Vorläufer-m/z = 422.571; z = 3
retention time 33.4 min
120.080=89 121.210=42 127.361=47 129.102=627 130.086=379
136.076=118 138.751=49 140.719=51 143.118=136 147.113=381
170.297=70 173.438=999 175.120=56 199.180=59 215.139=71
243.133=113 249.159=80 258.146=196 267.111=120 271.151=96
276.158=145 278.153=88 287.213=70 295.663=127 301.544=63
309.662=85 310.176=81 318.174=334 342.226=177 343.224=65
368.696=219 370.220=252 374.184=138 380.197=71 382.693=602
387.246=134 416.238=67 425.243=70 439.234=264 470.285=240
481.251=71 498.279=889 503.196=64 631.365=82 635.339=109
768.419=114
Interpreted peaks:
y1 147.113
y2 276.158
y5 631.365
y6 768.419
b3 271.151
b4 370.220
b5 498.279
b6 635.339
b6^2 318.174
b7^2 382.693
b8^2 439.234
y1-18 129.102
y1-17 130.086
y2-18 258.146
b5-17 481.251
b6-17^2 309.662
b7-17^2 374.184
a4 342.226
a5 470.285
int EL-28 215.139
int EL 243.133
int HE 267.111
First choice: RGGVQHELLEK - 99%
PTMs: none | Calculated mass: 1264.6888 Da | Explained intensity: 65% | Backbone bonds with an ion: 8 of 10 | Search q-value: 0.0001 | From protein: MCG54832 (4930527J03Rik, A0ABJ3HKR3) | Protein positions: 9-19 | Stretches of unproven order: R1-G3

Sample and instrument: The sample is from Mus musculus. Testis lysate IP with SLX/SLXL1 antibody on protein A Dynabeads, on-bead trypsin digestion, C18 desalting, nano LC (C18 50 cm, 180 min gradient), Orbitrap Fusion, data-dependent CID. Recorded for this sample: material: testis lysate; treatment: SLX/SLXL1 antibody immunoprecipitation. Cleavage enzyme: trypsin. Fragmentation technique: HCD.